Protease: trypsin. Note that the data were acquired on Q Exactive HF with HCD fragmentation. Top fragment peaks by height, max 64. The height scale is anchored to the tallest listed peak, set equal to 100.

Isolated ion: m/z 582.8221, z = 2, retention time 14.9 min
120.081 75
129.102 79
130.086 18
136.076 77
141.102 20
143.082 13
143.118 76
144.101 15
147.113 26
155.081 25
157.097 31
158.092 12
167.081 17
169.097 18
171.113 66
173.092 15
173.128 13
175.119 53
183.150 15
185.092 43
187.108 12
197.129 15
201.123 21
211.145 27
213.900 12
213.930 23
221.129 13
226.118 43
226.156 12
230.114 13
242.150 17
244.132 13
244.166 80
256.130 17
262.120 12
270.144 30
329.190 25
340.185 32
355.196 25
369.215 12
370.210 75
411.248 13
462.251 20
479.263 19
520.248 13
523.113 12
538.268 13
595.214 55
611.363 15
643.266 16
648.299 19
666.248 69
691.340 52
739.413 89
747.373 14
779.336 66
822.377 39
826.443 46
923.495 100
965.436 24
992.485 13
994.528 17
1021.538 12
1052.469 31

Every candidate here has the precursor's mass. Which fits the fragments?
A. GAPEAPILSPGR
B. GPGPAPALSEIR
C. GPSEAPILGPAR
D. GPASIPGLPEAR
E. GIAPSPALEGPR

Option E, GIAPSPALEGPR. Tally of matched b and y ions: 3 for A, 2 for B, 2 for C, 5 for D and 10 for E.

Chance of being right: 99%
Peak identities: a(2) 143.118, y(1)-NH3 158.092, b(2) 171.113, y(1) 175.119, b(3) 242.150, APS internal 256.130, y(3) 329.190, IAPS internal 369.215, y(7) 2+ 370.210, y(9) 2+ 462.251, y(7) 739.413, y(8) 826.443, y(9) 923.495, y(10) 994.528